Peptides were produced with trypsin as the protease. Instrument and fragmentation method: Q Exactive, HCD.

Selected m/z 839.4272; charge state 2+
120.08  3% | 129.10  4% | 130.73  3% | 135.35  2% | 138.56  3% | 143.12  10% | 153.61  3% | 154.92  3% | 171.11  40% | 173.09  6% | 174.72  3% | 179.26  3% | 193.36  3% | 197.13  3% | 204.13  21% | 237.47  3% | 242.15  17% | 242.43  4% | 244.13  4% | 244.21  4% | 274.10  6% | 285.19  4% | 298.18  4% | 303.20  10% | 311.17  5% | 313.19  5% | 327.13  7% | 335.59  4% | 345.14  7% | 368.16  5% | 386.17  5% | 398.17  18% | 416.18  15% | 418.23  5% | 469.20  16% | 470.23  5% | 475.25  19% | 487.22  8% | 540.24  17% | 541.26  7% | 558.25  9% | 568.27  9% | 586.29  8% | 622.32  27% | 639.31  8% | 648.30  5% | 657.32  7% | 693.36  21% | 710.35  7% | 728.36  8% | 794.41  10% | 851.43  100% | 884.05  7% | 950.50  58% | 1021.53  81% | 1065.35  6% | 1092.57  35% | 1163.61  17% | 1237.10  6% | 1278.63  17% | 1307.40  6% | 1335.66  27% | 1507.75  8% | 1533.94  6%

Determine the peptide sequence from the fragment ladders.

Converting the precursor at m/z 839.4272 (2+) to neutral mass gives 1676.840 Da.

y ladder as read from the C-terminus, with water plus a proton (19.018) as the base:
y2 204.13: +185.11 = a gap that fits G + K (order open)
y3 303.20: +99.07 = V
y4 418.23: +115.03 = D
y5 475.25: +57.02 = G
y6 622.32: +147.07 = F
y7 693.36: +71.04 = A
y8 794.41: +101.05 = T
y9 851.43: +57.02 = G
y10 950.50: +99.07 = V
y11 1021.53: +71.03 = A
y12 1092.57: +71.04 = A
y13 1163.61: +71.04 = A
y14 1278.63: +115.02 = D
y15 1335.66: +57.03 = G
y17 1507.75: +172.09 = a gap that fits A + T (order open)
Intact peptide (MH+) less the final y ion: 170.10 = a gap that fits A + V, or G + L/I (order open)

b ions read from the N-terminal end; the starting point is a proton (1.007):
b2 171.11: +170.10 = a gap that fits A + V, or G + L/I (order open)
b3 242.15: +71.04 = A
b? 586.29: +344.14 = a stretch that the mass alone does not identify
b? 657.32: +71.03 = A
b? 728.36: +71.04 = A

Across the two ladders, b 242.15 to the complement of y 1335.66: 101.04 = T

Putting the steps together: [170.10 Da]ATGDAAAVGTAFGDV[185.11 Da]. This is not a full sequence.

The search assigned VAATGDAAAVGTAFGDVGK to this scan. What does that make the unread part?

170.10 = VA (calculated 170.106)
185.11 = GK (calculated 185.116)
Its calculated mass is 1676.837 Da, and the precursor gives 1676.840.

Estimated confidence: very high, 99%
Fragment annotation:
120.08: imm. F
129.10: y1-H2O
143.12: a2
171.11: b2
173.09: AT internal
204.13: y2
242.15: b3
244.13: AAT internal
274.10: TGD internal
285.19: y3-H2O
303.20: y3
313.19: AAAV internal
345.14: ATGD internal
418.23: y4
475.25: y5
568.27: b7-H2O
586.29: b7
622.32: y6
639.31: b8-H2O
657.32: b8
693.36: y7
710.35: b9-H2O
728.36: b9
794.41: y8
851.43: y9
950.50: y10
1021.53: y11
1092.57: y12
1163.61: y13
1278.63: y14
1335.66: y15
1507.75: y17